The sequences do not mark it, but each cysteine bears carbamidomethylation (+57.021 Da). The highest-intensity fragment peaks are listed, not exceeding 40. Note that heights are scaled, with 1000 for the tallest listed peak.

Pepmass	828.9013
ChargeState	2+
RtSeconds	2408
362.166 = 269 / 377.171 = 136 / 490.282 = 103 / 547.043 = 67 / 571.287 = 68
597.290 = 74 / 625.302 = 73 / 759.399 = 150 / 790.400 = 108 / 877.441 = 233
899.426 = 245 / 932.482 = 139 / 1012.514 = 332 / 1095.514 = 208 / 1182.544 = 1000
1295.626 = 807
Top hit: DFVLSW(+31.99)SNSVLSDR - 40%
Observed mass: 1655.788 Da
Fragment ions:
ion	m/z
b3	362.166
y3	377.171
y7	790.400
y8	877.441
y9	1095.514
y10	1182.544
y11	1295.626

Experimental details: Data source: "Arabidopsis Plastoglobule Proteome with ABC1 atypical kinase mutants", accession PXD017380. Sample organism: Arabidopsis thaliana. Conditions of this sample: strain: Col-0; time: 2.5 weeks growth; medium: soil, 16 hour photoperiod. The protease here was trypsin. Data were collected on Q Exactive.